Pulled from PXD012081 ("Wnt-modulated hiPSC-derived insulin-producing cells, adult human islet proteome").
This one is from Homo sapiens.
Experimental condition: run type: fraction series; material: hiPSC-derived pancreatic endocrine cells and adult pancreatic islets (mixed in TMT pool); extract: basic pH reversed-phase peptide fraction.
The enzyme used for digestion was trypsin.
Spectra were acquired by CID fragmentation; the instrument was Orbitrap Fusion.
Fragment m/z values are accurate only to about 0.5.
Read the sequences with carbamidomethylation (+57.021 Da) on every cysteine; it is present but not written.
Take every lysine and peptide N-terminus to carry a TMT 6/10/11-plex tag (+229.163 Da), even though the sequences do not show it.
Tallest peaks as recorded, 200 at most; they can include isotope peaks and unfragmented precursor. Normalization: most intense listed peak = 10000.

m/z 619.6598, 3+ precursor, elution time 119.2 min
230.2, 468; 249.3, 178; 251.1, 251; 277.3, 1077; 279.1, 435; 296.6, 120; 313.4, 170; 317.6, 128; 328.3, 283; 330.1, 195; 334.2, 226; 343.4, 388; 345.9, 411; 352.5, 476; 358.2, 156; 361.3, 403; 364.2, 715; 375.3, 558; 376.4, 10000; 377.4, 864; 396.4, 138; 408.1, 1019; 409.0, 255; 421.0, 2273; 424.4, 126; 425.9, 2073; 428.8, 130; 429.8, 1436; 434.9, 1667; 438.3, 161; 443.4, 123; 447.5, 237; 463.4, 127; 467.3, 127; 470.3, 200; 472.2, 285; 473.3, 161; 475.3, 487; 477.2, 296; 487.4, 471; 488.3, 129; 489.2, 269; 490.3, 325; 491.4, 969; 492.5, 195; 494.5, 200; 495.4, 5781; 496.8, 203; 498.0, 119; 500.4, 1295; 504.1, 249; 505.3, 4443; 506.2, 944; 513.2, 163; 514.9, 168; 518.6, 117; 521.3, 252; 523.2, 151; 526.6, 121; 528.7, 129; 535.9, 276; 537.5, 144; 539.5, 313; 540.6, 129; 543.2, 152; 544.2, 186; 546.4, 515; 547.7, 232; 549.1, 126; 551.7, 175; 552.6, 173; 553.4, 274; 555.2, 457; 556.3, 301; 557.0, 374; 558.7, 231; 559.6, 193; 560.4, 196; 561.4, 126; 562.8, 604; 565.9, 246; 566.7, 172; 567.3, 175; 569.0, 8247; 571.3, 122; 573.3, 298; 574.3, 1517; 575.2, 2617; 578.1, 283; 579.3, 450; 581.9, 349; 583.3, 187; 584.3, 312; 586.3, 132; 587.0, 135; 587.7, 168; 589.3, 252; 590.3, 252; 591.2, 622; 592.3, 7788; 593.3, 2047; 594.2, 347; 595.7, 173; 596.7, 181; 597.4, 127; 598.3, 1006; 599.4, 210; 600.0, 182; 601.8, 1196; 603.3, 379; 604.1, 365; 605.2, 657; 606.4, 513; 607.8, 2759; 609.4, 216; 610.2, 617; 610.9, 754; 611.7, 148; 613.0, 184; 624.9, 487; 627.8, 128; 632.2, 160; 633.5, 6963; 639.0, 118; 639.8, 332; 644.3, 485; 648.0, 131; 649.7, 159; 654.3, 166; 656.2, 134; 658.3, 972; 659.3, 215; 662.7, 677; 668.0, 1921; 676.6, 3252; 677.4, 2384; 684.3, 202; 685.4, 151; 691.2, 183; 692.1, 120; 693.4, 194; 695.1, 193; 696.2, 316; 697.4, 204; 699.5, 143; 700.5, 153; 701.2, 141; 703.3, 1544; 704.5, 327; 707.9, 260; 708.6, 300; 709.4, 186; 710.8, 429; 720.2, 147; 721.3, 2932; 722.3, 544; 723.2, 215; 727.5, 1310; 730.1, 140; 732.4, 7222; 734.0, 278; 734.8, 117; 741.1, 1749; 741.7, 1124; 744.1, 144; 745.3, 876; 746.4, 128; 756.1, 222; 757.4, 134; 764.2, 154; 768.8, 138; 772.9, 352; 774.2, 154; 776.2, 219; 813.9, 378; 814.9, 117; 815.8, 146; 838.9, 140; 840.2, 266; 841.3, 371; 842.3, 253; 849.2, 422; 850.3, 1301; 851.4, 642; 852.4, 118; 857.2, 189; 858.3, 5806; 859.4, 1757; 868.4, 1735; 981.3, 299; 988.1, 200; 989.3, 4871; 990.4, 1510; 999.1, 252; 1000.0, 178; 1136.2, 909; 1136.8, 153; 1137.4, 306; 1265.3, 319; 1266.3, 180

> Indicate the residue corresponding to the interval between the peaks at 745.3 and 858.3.
Observed difference: 113.0. Matching residue: leucine or isoleucine (L/I). Residue mass: 113.1.

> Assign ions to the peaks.
376.4 [y1]; 377.4 [y1 13C]; 425.9 [y5-18^2]; 429.8 [b5^2]; 434.9 [y5^2]; 472.2 [b2]; 491.4 [y6-18^2]; 495.4 [b6^2]; 500.4 [y6^2]; 505.3 [y2]; 506.2 [y2 13C]; 569.0 [b7^2]; 574.3 [y3-18]; 575.2 [y3-17]; 592.3 [y3]; 593.3 [y3 13C]; 633.5 [b8^2]; 658.3 [b3]; 659.3 [b3 13C]; 668.0 [b9-18^2]; 676.6 [b9^2]; 703.3 [y4-18]; 704.5 [y4-18 13C]; 721.3 [y4]; 722.3 [y4 13C]; 732.4 [b10-18^2]; 741.1 [b10^2 or y10-18^2]; 745.3 [b4]; 746.4 [b4 13C]; 858.3 [b5]; 859.4 [b5 13C]; 868.4 [y5]; 989.3 [b6]; 990.4 [b6 13C]

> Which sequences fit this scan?
QNWSIMFESEK (firm)

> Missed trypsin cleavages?
Zero missed sites.

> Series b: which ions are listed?
b2, b3, b4, b5, b6, b7, b8 and b9.